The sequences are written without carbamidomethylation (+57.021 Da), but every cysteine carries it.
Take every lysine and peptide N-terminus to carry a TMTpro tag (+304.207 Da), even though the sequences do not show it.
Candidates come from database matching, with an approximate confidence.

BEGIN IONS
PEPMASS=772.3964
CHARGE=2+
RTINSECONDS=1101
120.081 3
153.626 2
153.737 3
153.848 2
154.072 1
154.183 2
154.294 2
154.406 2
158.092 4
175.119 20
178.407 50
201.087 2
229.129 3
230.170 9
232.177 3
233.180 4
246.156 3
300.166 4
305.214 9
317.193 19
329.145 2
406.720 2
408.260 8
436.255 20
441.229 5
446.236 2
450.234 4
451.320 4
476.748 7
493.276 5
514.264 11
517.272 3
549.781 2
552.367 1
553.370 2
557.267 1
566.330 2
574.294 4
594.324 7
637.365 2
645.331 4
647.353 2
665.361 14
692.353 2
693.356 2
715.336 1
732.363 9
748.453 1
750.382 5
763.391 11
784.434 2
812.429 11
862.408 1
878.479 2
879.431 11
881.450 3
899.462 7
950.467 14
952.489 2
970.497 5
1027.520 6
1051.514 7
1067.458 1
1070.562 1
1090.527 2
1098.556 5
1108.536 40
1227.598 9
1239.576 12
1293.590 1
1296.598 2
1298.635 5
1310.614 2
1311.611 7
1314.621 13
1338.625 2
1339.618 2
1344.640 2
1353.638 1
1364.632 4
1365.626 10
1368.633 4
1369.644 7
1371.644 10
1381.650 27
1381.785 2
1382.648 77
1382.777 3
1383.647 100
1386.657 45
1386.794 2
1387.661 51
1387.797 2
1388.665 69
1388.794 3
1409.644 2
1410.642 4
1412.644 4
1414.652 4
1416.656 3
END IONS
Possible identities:
1) MGTAFSAGAEAAR [0.99]
Mods: only the fixed ones | Chemical formula: C59[13C]7H107N17[15N]2O21S | Calculated monoisotopic mass: 1542.7785 Da | Mass error: -0.2 ppm | Explained intensity: 33% | Bond coverage: 12 of 12 | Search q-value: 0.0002 | Protein: Insulinoma-associated protein 1 (INSM1, Q01101) | Species: Homo sapiens | Observed mass: 1542.778 Da
Ions assigned: 175.119 (y1+), 246.156 (y2+), 317.193 (y3+), 446.236 (y4+), 517.272 (y5+), 574.294 (y6+), 645.331 (y7+), 732.363 (y8+), 879.431 (y9+), 950.467 (y10+), 1051.514 (y11+), 1108.536 (y12+), 436.255 (b1+), 493.276 (b2+), 594.324 (b3+), 665.361 (b4+), 812.429 (b5+), 899.462 (b6+), 970.497 (b7+), 1027.520 (b8+), 1098.556 (b9+), 1227.598 (b10+), 1298.635 (b11+), 158.092 (y1-NH3+), 229.129 (y2-NH3+), 300.166 (y3-NH3+), 557.267 (y6-NH3+), 715.336 (y8-NH3+), 862.408 (y9-NH3+), 1090.527 (y12-H2O+), 647.353 (b4-H2O+), 881.450 (b6-H2O+), 952.489 (b7-H2O+), 408.260 (a1+), 566.330 (a3+), 637.365 (a4+), 784.434 (a5+), 1070.562 (a9+), 763.391 (precursor-H2O++), 329.145 (internal AGAE), 120.081 (imm(F)), 305.214 (intact tag)

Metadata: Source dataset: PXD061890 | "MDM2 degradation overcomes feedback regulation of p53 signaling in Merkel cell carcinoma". Origin (species): Homo sapiens. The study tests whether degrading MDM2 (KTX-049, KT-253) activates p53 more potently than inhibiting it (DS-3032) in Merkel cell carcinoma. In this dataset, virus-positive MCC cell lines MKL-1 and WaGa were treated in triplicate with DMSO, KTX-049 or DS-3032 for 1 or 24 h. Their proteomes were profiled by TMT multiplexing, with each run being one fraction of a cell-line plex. The proteins underwent trypsin digestion. The instrument in this experiment was Orbitrap Fusion Lumos; ions were fragmented by HCD.